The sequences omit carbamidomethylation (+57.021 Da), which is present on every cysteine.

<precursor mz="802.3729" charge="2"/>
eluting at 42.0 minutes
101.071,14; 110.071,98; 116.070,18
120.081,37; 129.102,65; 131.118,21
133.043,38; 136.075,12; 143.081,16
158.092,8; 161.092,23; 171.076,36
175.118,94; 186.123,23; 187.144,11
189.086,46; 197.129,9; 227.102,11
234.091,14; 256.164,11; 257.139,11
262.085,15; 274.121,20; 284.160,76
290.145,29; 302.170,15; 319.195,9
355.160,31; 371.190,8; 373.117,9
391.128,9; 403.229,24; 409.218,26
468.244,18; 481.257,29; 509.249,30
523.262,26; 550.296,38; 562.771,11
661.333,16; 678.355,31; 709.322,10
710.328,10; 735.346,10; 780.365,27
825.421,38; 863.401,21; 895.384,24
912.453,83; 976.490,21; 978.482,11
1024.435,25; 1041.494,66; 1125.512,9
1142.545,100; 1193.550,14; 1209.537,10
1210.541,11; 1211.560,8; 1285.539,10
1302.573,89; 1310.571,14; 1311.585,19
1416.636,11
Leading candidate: STICTESFQFLDR 0.99
Mods: only the fixed ones
Formula: C69H106N18O24S
Theoretical neutral mass: 1602.7348 Da
Matched intensity: 58%
Cleavages seen: 11 of 12
Protein: General transcription factor 3C polypeptide 1 (GTF3C1, Q12789)
Protein positions: 1517-1529
Species: Homo sapiens
Order taken from the database: S1-T2
Peaks accounted for:
101.071: immonium Q
120.081: immonium F
133.043: immonium C(cam)
158.092: y1-NH3
161.092: a2
171.076: b2-H2O
175.118: y1
189.086: b2
234.091: int. CT-CO
262.085: int. CT
274.121: int. IC
284.160: b3-H2O
290.145: y2
302.170: b3
373.117: int. CTE-H2O
391.128: int. CTE
403.229: y3
550.296: y4
562.771: y9-H2O^2
661.333: y5-NH3
678.355: y5
825.421: y6
912.453: y7
1041.494: y8
1125.512: y9-NH3
1142.545: y9
1285.539: y10-NH3
1302.573: y10

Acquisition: This one is from Homo sapiens. Conditions of this sample: run type: fraction series; strain: HCCLM3; material: cells; health: hepatocellular carcinoma; method: Q Exactive, data-dependent LC-MS/MS. The peptide ions were fragmented by HCD.